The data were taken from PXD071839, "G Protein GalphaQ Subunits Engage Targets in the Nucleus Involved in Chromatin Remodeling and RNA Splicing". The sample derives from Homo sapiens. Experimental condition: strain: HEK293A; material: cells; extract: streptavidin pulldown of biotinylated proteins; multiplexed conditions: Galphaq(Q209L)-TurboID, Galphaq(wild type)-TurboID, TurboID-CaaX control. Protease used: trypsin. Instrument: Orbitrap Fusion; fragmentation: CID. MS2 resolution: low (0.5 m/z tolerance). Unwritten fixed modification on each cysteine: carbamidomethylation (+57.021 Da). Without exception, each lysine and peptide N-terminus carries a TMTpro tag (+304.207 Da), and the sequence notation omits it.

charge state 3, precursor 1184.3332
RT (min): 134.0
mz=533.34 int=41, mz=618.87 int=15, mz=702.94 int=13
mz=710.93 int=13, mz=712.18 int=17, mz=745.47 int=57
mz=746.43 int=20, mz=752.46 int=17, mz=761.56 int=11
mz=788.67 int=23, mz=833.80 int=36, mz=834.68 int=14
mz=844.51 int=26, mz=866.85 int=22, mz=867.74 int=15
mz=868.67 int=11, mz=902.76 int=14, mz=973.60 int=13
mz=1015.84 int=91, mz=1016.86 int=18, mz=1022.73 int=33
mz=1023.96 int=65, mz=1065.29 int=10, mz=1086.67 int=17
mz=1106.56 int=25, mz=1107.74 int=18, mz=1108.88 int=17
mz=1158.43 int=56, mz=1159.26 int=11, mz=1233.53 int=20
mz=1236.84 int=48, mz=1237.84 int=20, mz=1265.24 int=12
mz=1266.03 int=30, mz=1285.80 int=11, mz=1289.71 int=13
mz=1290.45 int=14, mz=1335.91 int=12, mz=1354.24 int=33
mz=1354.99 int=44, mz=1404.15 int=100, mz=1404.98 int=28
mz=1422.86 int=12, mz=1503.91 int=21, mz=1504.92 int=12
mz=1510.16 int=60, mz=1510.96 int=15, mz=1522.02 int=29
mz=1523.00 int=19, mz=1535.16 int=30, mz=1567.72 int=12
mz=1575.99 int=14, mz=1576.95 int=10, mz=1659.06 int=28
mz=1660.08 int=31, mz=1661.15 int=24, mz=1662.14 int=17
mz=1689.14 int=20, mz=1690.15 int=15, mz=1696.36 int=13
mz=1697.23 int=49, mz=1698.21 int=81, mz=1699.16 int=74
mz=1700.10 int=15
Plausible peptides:
* IKGDVDVSVPEVEGKLEVPDMNIR | 99%
Chemical formula: C138[13C]21H267N33[15N]6O48S
Theoretical neutral mass: 3549.9898 Da
Explained intensity: 52%
Source protein: Neuroblast differentiation-associated protein AHNAK (AHNAK, Q09666)
Protein positions: 2467-2490
Precursor neutral mass: 3549.978 Da
Fragment matches:
533.34,y4
745.47,y6
844.51,y7
973.60,y8
1086.67,y9
1575.99,y11
788.67,y11++
902.76,y13++
1015.84,y15++
1065.29,y16++
1158.43,y18++
1265.24,y20++
1567.72,y23++
1022.73,b4
1236.84,b6
618.87,b6++
1335.91,b7
1422.86,b8
712.18,b8++
1522.02,b9
761.56,b9++
1233.53,b15++
1289.71,b16++
1354.24,b17++
1404.15,b18++
1510.16,b20++
1689.14,b23++
1503.91,b9-H2O
746.43,y6 13C
1237.84,b6 13C
1523.00,b9 13C
1576.95,y11 13C